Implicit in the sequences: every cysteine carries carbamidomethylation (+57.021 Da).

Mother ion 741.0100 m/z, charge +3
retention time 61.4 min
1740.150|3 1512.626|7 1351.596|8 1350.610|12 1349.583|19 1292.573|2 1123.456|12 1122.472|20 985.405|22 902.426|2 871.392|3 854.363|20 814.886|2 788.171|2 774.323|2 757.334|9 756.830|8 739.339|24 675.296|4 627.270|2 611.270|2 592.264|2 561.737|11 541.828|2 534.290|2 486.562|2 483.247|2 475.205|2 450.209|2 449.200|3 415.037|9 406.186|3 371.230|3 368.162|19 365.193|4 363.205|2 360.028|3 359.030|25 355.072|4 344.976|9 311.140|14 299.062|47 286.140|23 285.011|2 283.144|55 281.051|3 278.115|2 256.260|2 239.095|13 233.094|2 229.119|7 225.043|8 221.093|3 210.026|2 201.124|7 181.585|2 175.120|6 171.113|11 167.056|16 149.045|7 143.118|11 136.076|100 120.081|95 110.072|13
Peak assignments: immonium Y (136.08) | immonium F (120.08) | a2 (283.14) | y5 (739.34) | int GLD (286.14) | y7 (985.41) | y6 (854.36) | y8 (1122.47) | y11 (1349.58) | b3 (368.16) | b2 (311.14) | immonium H (110.07) | y8++ (561.74) | int GL (171.11) | int GL-CO (143.12) | y12++ isotope (757.33) | y12++ (756.83) | int LD-CO (201.12) | int LD (229.12) | y1 (175.12) | y11++ (675.30) | int GGLH (365.19) | y3 (406.19) | int YG (221.09) | y10 (1292.57) | y4 (592.26) | int YGG (278.12)
Candidate peptides:
1. FYGLDLYGGLHMDFWCAR - fairly high
Modified residues: only the fixed ones
Elemental formula: C104H141N25O26S2
Theoretical neutral mass: 2219.9921 Da
Mass error: +7.2 ppm
Backbone bonds with an ion: 12 of 17
Observed mass: 2220.008 Da
Order taken from the database: F1-Y2, L4-L6, G9-L10, C16-A17

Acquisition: The sample material stems from Homo sapiens. Experimental condition: material: ejaculated spermatozoa. Enzyme used for proteolysis: trypsin. How were the ions fragmented? By HCD.